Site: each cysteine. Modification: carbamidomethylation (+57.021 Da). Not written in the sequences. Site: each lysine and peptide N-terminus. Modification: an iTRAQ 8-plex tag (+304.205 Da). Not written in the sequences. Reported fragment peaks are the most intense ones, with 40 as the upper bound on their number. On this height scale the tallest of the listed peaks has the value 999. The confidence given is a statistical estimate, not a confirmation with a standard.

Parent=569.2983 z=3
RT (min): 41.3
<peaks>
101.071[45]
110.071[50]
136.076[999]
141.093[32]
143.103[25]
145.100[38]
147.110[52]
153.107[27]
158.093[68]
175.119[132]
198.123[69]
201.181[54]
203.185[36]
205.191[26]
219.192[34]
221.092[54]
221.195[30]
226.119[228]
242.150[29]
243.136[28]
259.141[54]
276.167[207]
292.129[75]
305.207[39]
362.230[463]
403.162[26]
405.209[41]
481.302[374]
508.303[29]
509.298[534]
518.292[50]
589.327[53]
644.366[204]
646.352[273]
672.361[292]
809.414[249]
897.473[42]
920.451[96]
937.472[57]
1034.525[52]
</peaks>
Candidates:
* GFYPQYGALETR [secure, 99%]
Chemical formula: C72[13C]7H116N19[15N]O22 | Theoretical neutral mass: 1704.8778 Da | Precursor mass error: -2.8 ppm | Intensity explained: 91% | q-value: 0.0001
Marked peaks: 101.071 is immonium Q | 136.076 is immonium Y | 158.093 is y1-NH3 | 175.119 is y1 | 198.123 is int. PQ-CO | 221.092 is int. YG | 226.119 is int. PQ | 242.150 is int. GAL | 243.136 is int. LE | 259.141 is y2-NH3 | 276.167 is y2 | 292.129 is int. QY | 362.230 is b1 | 405.209 is y3 | 481.302 is a2 | 509.298 is b2 | 518.292 is y4 | 589.327 is y5 | 644.366 is a3 | 646.352 is y6 | 672.361 is b3 | 809.414 is y7 | 897.473 is b5 | 920.451 is y8-NH3 | 937.472 is y8 | 1034.525 is y9

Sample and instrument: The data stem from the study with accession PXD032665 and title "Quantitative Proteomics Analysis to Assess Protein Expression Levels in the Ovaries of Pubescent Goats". Sample source (organism): Capra hircus. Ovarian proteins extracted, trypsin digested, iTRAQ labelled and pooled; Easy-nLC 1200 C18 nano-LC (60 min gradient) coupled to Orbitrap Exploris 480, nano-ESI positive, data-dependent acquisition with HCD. Recorded for this sample: strain: Anhui white goat; material: ovary; itraq mix: prepubertal and pubertal ovaries. The digestion used trypsin.